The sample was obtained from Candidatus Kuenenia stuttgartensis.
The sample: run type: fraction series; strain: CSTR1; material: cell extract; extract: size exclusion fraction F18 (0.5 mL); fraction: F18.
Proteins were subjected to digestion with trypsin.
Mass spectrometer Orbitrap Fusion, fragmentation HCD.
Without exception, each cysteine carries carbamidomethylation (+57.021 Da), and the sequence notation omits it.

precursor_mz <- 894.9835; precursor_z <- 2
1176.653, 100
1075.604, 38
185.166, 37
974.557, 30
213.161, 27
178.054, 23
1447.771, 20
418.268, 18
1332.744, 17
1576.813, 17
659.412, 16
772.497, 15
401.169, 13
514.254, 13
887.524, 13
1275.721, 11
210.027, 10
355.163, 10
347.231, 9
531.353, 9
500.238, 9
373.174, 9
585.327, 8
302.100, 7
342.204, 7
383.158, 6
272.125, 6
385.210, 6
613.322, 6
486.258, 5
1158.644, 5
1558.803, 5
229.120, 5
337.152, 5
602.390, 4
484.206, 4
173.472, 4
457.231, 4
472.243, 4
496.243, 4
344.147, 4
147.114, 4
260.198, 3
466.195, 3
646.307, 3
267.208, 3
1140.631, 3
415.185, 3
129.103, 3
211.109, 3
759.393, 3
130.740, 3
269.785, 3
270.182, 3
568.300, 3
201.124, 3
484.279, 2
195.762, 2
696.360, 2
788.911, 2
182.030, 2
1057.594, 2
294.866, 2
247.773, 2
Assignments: 147.114: y1 +K; 260.198: y2 +L; 347.231: y3 +S; 418.268: y4 +A; 531.353: y5 +I; 602.390: y6 +A; 659.412: y7 +G; 772.497: y8 +L; 887.524: y9 +D; 974.557: y10 +S; 1075.604: y11 +T; 1176.653: y12 +T; 1275.721: y13 +V; 1332.744: y14 +G; 1447.771: y15 +N[Deamidated]; 1576.813: y16 +E; 788.911: y16^2; 213.161: b2 +IV; 342.204: b3 +E; 457.231: b4 +N[Deamidated]; 514.254: b5 +G; 613.322: b6 +V; 129.103: y1-H2O; 1057.594: y11-H2O; 1158.644: y12-H2O; 1558.803: y16-H2O; 496.243: b5-H2O; 696.360: b7-H2O; 185.166: a2; 486.258: a5; 585.327: a6; 201.124: internal-VT; 211.109: internal-VE-H2O; 229.120: internal-VE; 272.125: internal-N[Deamidated]GV; 302.100: internal-EN[Deamidated]G; 344.147: internal-VEN[Deamidated]; 373.174: internal-N[Deamidated]GVT; 401.169: internal-VEN[Deamidated]G
Top hit: IVEN[Deamidated]GVTTSDLGAIASLK
ID confidence: 0.99
PTMs: deamidation on N4
Chemical formula: C77H133N19O29
Calculated mass: 1787.9517 Da
Error: +0.4 ppm
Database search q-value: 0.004
Protein: Beta-ketoacyl-[acyl-carrier-protein] synthase III (fabH, Q1PYH3)
Position in protein: 55-72
Precursor neutral mass: 1787.952 Da